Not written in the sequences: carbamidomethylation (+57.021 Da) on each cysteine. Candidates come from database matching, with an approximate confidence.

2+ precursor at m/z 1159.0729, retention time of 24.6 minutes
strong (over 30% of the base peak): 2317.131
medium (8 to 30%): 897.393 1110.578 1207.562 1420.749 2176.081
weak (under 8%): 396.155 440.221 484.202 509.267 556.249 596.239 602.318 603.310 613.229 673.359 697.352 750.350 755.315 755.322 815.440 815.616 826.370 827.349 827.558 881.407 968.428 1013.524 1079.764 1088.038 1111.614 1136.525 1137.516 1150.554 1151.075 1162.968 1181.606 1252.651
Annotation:
- y6, 602.318
- y7 +A, 673.359
- y9 +AA, 815.440
- y11 +PT, 1013.524
- y12 +P, 1110.578
- y13 +A, 1181.606
- y14 +A, 1252.651
- y16 +PA, 1420.749
- y24++, 1088.038
- b5, 440.221
- b8 +ADE, 755.322
- b9 +A, 826.370
- b10 +A, 897.393
- b13 +PAA, 1136.525
- b14 +A, 1207.562
- precursor-NH3++, 1150.554
- precursor, 2317.131
- int PAEAD, 484.202
Candidates, best first:
1. AAPAEADEAAPAAAPPTAAAPAASEK [highly likely, 90%]
Mods: none
Error: +3.4 ppm
Source protein: Uncharacterized protein (CCNA_00765, A0A0H3C5I4)
Location: 70-95
Measured neutral mass: 2316.131 Da
Residues the ladder does not order: P3-E5, A6-E8, P11-A12, P16-T17, P21-K26

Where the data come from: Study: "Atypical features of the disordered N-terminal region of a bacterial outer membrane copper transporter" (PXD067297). The sample comes from Caulobacter vibrioides NA1000. Experimental condition: strain: NA1000; medium: PYE. Protease used: trypsin. Spectrometer: timsTOF Pro.